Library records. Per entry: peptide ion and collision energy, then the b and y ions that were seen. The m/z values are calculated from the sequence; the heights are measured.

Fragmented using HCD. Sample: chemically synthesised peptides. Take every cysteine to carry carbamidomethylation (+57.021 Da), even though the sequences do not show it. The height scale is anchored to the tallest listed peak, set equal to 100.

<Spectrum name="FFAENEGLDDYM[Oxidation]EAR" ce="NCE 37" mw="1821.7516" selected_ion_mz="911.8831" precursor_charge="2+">
<masses>175.119 246.156 295.144 366.181 375.199 458.179 495.224 522.234 609.267 685.297 738.309 800.324 915.351 1028.435 1085.457 1214.499 1328.542 1457.585 1528.622</masses>
<heights>24.2 42.2 100.0 31.5 15.5 0.8 5.4 7.8 1.5 26.9 2.6 20.9 27.0 8.9 31.3 8.3 7.0 2.6 2.6</heights>
<ann>"y(1)" "y(2)" "b(2)" "b(3)" "y(3)" "y(7)²⁺" "b(4)" "y(4)" "b(5)" "y(5)" "b(6)" "y(6)" "y(7)" "y(8)" "y(9)" "y(10)" "y(11)" "y(12)" "y(13)"</ann>
</Spectrum>

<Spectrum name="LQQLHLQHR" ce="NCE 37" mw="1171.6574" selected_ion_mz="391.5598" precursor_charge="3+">
<masses>156.593 175.119 242.150 277.164 312.178 345.693 370.208 402.235 440.236 553.320 620.352 690.379 803.464 931.522</masses>
<heights>0.5 70.9 9.1 1.1 31.6 42.2 5.6 4.1 63.6 100.0 2.6 62.7 23.5 1.4</heights>
<ann>"y(2)²⁺" "y(1)" "b(2)" "y(4)²⁺" "y(2)" "y(5)²⁺" "b(3)" "y(6)²⁺" "y(3)" "y(4)" "b(5)" "y(5)" "y(6)" "y(7)"</ann>
</Spectrum>

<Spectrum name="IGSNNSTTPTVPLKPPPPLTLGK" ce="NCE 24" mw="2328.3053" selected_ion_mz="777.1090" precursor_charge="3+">
<masses>147.113 171.113 204.134 258.145 317.218 363.231 372.188 411.758 418.266 460.284 486.231 524.332 573.263 628.403 629.400 674.310 678.934 705.883 725.456 729.458 754.409 775.358 777.984 822.508 828.508 879.032 919.561 922.548 973.458 979.570 1007.054 1036.591 1047.656 1072.527 1080.107 1092.107 1108.618 1160.740 1257.793 1282.664 1410.759 1554.962</masses>
<heights>2.3 8.6 5.9 5.6 3.1 1.3 9.1 3.3 2.4 57.1 8.6 9.3 4.4 0.9 47.6 1.7 3.0 1.2 5.1 0.9 4.2 7.4 78.3 11.5 42.0 61.7 100.0 59.5 1.9 28.5 1.2 7.2 3.0 21.2 5.3 1.2 13.5 1.0 12.5 8.6 2.3 1.2</heights>
<ann>"y(1)" "b(2)" "y(2)" "b(3)" "y(3)" "y(7)²⁺" "b(4)" "y(8)²⁺" "y(4)" "y(9)²⁺" "b(5)" "y(10)²⁺" "b(6)" "y(6)" "y(12)²⁺" "b(7)" "y(13)²⁺" "b(14)²⁺" "y(7)" "y(14)²⁺" "b(15)²⁺" "b(8)" "y(15)²⁺" "y(8)" "y(16)²⁺" "y(17)²⁺" "y(9)" "y(18)²⁺" "b(10)" "y(19)²⁺" "b(20)²⁺" "y(20)²⁺" "y(10)" "b(11)" "y(21)²⁺" "b(22)²⁺" "y(22)²⁺" "y(11)" "y(12)" "b(13)" "b(14)" "y(15)"</ann>
</Spectrum>

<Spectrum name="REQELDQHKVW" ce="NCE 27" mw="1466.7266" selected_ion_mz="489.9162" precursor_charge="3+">
<masses>205.097 207.608 272.130 285.163 286.151 304.166 328.672 349.193 386.185 406.706 414.210 432.261 463.248 518.744 543.252 569.319 582.791 591.799 632.326 656.336 697.378 771.363 812.405 899.422 925.489 1036.481</masses>
<heights>36.6 0.8 4.9 7.6 3.5 5.4 2.7 15.7 2.5 8.3 11.9 10.1 13.1 8.8 55.4 17.1 58.8 2.1 100.0 11.9 5.1 46.9 11.1 9.6 1.5 2.1</heights>
<ann>"y(1)" "b(3)²⁺" "b(4)²⁺" "y(4)²⁺" "b(2)" "y(2)" "b(5)²⁺" "y(5)²⁺" "b(6)²⁺" "y(6)²⁺" "b(3)" "y(3)" "y(7)²⁺" "b(8)²⁺" "b(4)" "y(4)" "b(9)²⁺" "y(9)²⁺" "b(10)²⁺" "b(5)" "y(5)" "b(6)" "y(6)" "b(7)" "y(7)" "b(8)"</ann>
</Spectrum>

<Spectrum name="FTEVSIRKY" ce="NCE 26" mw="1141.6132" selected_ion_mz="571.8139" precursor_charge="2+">
<masses>182.081 249.123 310.176 333.700 378.166 383.235 447.756 466.277 477.234 481.277 498.280 564.266 579.361 666.393 677.350 765.462 833.452 894.504 961.547 995.552</masses>
<heights>12.1 54.6 7.7 1.8 38.5 8.3 52.0 14.1 9.3 8.2 85.6 3.2 17.9 100.0 0.5 65.5 5.2 93.5 1.8 20.5</heights>
<ann>"y(1)" "b(2)" "y(2)" "y(5)²⁺" "b(3)" "y(6)²⁺" "y(7)²⁺" "y(3)" "b(4)" "b(8)²⁺" "y(8)²⁺" "b(5)" "y(4)" "y(5)" "b(6)" "y(6)" "b(7)" "y(7)" "b(8)" "y(8)"</ann>
</Spectrum>